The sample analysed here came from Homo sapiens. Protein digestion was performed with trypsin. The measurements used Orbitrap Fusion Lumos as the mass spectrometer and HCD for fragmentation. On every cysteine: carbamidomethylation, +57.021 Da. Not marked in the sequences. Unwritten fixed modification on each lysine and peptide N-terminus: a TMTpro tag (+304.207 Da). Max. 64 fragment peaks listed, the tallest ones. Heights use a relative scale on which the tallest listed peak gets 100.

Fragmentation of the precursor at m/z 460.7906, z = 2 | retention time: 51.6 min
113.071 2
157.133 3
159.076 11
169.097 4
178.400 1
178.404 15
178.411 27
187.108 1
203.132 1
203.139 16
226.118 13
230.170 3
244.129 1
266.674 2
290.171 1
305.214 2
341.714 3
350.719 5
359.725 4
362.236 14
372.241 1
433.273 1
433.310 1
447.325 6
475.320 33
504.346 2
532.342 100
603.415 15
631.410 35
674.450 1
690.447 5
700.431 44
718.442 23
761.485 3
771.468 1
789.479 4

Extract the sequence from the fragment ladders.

A precursor at m/z 460.7906 with charge 2+ means a neutral mass of 919.567 Da.

The b series is read from the N-terminus and starts from a proton (1.007):
b1 362.236: +361.229 = G with the terminal +304.21
b2 475.320: +113.084 = L/I
b3 532.342: +57.022 = G
b4 631.410: +99.068 = V
b5 718.442: +87.032 = S
b6 789.479: +71.037 = A
Between the last b ion and the whole peptide (MH+ - H2O): 113.08 = L/I

The matched peptide is GLGVSAL, calculated mass 919.566 Da. The steps do not tell L from I, so the letters chosen there are not shown by the ladders.

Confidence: near certain, 99%
Identified fragments:
159.076: SA internal
169.097: VS-H2O internal
187.108: VS internal
203.139: y2
226.118: GVS-H2O internal
244.129: GVS internal
290.171: y3
305.214: tag ion
362.236: b1
447.325: a2
475.320: b2
504.346: a3
532.342: b3
603.415: a4
631.410: b4
690.447: a5
700.431: b5-H2O
718.442: b5
761.485: a6
771.468: b6-H2O
789.479: b6